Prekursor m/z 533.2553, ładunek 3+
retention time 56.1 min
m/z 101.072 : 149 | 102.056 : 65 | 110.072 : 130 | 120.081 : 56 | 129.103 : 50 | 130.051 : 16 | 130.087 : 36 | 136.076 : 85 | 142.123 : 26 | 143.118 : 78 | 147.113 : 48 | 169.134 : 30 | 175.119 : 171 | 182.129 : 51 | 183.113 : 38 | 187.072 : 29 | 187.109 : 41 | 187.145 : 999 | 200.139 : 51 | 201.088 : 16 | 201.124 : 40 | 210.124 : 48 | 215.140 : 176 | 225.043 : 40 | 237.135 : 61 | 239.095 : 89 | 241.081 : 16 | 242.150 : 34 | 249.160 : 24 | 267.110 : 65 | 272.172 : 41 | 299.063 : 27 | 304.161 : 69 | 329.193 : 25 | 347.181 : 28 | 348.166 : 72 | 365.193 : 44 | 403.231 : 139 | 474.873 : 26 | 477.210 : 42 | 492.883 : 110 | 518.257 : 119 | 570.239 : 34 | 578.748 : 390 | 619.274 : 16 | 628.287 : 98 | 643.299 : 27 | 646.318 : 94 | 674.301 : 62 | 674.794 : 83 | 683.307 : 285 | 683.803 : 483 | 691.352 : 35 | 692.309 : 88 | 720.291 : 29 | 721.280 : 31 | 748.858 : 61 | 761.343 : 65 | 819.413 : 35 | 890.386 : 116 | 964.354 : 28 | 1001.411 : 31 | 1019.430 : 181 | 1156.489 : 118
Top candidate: TLQVHEEDQDVER [0.99]
PTMs: none
Formula: C65H104N20O27
Calculated mass: 1596.7380 Da
Organism: Homo sapiens
Precursor neutral mass: 1596.744 Da
Order taken from the database: none
Labelled peaks: Imm-Q = 101.07, Imm-E = 102.06, Imm-H = 110.07, y1 = 175.12, a2 = 187.15, b2 = 215.14, int VH = 237.14, int LQ = 242.15, int HE = 267.11, y2 = 304.16, int QVH = 365.19, y3 = 403.23, y4 = 518.26, y9-17^2 = 570.24, y9^2 = 578.75, y10-18^2 = 619.27, y10^2 = 628.29, y5 = 646.32, y11-18^2 = 683.31, y11-17^2 = 683.80, y11^2 = 692.31, y12^2 = 748.86, y6 = 761.34, y7 = 890.39, y8-18 = 1001.41, y8 = 1019.43, y9 = 1156.49

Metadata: The sample was obtained from Homo sapiens. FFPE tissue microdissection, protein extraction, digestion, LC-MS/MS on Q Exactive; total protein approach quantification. Recorded for this sample: material: colorectal tissue, microdissected cells (FFPE); clinical group: adenoma. Fragmentation was carried out by HCD.